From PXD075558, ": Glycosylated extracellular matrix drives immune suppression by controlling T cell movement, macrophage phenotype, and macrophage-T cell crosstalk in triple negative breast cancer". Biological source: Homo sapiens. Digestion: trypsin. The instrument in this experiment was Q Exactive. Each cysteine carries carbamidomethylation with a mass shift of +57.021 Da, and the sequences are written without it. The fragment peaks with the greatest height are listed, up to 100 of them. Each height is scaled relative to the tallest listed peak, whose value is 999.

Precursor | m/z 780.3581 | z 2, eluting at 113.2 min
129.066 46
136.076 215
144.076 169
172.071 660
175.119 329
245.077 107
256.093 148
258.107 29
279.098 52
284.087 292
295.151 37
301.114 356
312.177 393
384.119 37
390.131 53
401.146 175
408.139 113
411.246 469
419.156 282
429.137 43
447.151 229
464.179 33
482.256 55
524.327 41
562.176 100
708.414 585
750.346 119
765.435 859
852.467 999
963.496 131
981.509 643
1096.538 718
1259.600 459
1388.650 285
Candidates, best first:
#1 (+43.01)-QEYDESGPSIVHR (fair, 75%)
Measured neutral mass: 1558.702 Da
Fragment annotation: 136.076 is imm. Y | 144.076 is a1 | 172.071 is b1 | 175.119 is y1 | 245.077 is internal DE | 279.098 is internal YD | 284.087 is b2-NH3 | 295.151 is y2-NH3 | 301.114 is b2 | 312.177 is y2 | 390.131 is internal EYD-H2O | 408.139 is internal EYD | 411.246 is y3 | 447.151 is b3-NH3 | 464.179 is b3 | 482.256 is y9-H2O++ | 524.327 is y4 | 562.176 is b4-NH3 | 708.414 is y6 | 765.435 is y7 | 852.467 is y8 | 963.496 is y9-H2O | 981.509 is y9 | 1096.538 is y10 | 1259.600 is y11 | 1388.650 is y12